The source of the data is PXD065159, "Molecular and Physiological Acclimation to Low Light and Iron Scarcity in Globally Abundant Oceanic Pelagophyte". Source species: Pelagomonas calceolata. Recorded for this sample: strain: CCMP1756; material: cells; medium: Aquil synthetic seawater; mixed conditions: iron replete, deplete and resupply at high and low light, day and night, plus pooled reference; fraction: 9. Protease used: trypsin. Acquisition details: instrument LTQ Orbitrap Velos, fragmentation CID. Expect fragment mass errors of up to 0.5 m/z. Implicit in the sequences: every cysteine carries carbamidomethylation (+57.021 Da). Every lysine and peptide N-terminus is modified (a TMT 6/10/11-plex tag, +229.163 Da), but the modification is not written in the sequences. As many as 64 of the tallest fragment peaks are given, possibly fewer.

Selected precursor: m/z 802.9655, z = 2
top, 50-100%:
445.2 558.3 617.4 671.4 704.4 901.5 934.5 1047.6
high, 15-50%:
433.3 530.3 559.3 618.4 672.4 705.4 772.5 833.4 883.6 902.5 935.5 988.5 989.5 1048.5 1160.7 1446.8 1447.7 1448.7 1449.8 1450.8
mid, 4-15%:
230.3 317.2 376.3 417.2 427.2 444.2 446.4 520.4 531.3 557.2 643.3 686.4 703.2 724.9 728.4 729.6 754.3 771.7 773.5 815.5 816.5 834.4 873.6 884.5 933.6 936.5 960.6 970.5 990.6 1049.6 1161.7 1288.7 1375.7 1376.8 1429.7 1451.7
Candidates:
* SQILTESPSGK (confident, 99%)
Formula: C64[13C]8H123N15[15N]2O23; Calculated mass: 1603.9187 Da; Error: -1.4 ppm; Backbone bonds with an ion: 10 of 10; Taxon: Pelagomonas calceolata; Neutral mass: 1603.916 Da
Fragment ions: b1 317.2 | y1 376.3 | a2 or y6^2+ 417.2 | b2-H2O 427.2 | y2 433.3 | b2 445.2 | b2 M+1 446.4 | y3 520.4 | a3 530.3 | b3 558.3 | b3 M+1 559.3 | y4 617.4 | y4 M+1 618.4 | a4 643.3 | b4 671.4 | b4 M+1 672.4 | y5-H2O 686.4 | y5 704.4 | y5 M+1 705.4 | b5 772.5 | b5 M+1 773.5 | y6-H2O 815.5 | y6 833.4 | y6 M+1 834.4 | b6-H2O 883.6 | b6 901.5 | b6 M+1 902.5 | y7 934.5 | y7 M+1 935.5 | a7 960.6 | b7-H2O 970.5 | b7 988.5 | b7 M+1 989.5 | y8 1047.6 | y8 M+1 1048.5 | y9 1160.7 | y9 M+1 1161.7 | y10 1288.7